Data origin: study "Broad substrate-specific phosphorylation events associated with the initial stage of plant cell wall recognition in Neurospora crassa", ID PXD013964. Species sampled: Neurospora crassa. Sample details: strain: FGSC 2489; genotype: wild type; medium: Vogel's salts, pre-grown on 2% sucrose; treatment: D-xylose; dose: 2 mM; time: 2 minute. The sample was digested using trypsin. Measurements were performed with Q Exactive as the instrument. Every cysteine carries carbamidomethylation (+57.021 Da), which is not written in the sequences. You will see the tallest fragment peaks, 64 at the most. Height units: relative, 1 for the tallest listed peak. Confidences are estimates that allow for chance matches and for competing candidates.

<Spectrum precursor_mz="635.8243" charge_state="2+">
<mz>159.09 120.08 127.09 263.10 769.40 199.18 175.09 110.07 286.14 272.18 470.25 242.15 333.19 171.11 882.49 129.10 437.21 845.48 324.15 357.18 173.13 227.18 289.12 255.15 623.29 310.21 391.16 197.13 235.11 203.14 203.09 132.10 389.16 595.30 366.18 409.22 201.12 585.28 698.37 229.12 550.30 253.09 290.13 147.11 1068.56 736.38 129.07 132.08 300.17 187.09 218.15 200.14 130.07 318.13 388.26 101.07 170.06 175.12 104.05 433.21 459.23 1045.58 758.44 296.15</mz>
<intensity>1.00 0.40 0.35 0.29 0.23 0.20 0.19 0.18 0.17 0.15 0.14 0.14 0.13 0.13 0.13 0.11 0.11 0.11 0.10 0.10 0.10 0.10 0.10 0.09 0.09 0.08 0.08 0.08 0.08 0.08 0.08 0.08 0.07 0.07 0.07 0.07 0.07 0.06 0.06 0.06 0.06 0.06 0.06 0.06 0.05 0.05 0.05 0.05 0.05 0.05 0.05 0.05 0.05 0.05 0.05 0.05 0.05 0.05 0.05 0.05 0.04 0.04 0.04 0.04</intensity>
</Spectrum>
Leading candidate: AMWLALDHWK - 0.99
Modified residues: none
Elemental formula: C61H87N15O13S
Calculated monoisotopic mass: 1269.6328 Da
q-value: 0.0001
Precursor neutral mass: 1269.634 Da
Stretches of unproven order: A1-M2, A5-L6
Fragment matches: 147.11 -> y1 +K | 333.19 -> y2 +W | 470.25 -> y3 +H | 585.28 -> y4 +D | 769.40 -> y6 +AL | 882.49 -> y7 +L | 1068.56 -> y8 +W | 203.09 -> b2 +AM | 389.16 -> b3 +W | 129.10 -> y1-18 | 175.09 -> a2 | 366.18 -> int. LDH | 437.21 -> int. ALDH | 104.05 -> immonium M | 110.07 -> immonium H | 159.09 -> immonium W